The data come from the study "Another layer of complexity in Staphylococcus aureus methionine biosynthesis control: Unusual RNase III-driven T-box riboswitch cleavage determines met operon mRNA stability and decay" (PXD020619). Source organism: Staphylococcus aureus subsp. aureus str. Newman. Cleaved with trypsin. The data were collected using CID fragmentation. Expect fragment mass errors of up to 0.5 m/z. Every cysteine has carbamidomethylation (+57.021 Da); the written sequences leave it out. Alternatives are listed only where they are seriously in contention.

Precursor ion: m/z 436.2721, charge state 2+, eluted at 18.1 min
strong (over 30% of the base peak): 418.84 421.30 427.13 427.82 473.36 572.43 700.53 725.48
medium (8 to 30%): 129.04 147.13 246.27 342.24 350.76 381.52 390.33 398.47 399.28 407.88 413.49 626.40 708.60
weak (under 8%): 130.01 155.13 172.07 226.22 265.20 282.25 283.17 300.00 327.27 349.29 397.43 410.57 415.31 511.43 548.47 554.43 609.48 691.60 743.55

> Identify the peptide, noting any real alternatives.
GNKVNIVK
Confidence in the match: 99%
Not ruled out: -

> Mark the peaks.
y1: 147.13
y2: 246.27
y4: 473.36
y5: 572.43
y6: 700.53
y6²⁺: 350.76
y7²⁺: 407.88
b2: 172.07
b4: 399.28
b6: 626.40
b7: 725.48
y3-NH3: 342.24
y5-H2O: 554.43
b2-NH3: 155.13
b3-H2O: 282.25
b3-NH3: 283.17
b6-NH3: 609.48
prec-H2O²⁺: 427.13

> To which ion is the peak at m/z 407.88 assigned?
mz=407.88; ion=y7²⁺; description=the last 7 residues (NKVNIVK), charge 2+

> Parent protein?
Dihydrolipoyl dehydrogenase (pdhD, P0A0E8), residues 109 to 116; the same sequence is also encoded elsewhere (other genes: 2).

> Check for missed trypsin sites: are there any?
1 left uncut: after K3.